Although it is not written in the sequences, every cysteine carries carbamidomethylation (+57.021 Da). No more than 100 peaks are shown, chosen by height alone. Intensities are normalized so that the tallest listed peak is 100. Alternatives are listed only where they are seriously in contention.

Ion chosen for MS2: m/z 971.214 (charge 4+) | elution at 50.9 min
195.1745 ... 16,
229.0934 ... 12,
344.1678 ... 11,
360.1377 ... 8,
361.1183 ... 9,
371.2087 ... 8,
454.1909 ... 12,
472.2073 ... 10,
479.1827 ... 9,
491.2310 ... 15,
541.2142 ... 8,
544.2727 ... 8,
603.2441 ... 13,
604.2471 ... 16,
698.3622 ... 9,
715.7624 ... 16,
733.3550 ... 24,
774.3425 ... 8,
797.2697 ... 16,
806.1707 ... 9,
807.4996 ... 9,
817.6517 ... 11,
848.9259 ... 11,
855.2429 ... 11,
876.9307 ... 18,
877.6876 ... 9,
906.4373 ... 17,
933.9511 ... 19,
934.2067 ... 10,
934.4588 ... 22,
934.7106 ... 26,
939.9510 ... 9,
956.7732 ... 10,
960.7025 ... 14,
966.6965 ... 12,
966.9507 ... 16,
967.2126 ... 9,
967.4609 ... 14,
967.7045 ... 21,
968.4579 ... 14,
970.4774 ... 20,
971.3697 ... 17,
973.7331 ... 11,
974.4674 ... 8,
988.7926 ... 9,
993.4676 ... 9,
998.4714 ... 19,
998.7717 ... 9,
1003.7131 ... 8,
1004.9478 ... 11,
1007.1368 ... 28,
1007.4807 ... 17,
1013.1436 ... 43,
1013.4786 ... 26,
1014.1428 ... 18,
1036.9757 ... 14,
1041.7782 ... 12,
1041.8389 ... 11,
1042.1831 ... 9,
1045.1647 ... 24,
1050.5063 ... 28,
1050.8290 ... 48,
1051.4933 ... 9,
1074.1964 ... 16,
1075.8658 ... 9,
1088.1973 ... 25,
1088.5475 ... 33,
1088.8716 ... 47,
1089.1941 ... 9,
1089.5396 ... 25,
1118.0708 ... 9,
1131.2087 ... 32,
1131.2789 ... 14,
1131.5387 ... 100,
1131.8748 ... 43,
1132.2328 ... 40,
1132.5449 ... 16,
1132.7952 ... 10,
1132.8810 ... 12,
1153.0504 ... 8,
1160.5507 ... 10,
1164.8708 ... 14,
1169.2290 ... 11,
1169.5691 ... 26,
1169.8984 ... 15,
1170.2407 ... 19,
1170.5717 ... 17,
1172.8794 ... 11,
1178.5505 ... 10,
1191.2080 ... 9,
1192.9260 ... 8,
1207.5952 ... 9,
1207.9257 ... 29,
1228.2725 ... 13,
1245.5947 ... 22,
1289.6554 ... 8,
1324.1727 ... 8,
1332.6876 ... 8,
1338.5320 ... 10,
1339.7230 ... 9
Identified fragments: no assignments
Candidate: unassigned
Measured neutral mass: 3880.827 Da

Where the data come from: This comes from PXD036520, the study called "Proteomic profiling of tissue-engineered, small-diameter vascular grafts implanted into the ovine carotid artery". Sample source (organism): Ovis aries. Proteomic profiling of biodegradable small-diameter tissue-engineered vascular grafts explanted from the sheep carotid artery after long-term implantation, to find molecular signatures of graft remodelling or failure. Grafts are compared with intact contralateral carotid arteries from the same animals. Proteins were subjected to digestion with trypsin. Instrument of acquisition: timsTOF Pro.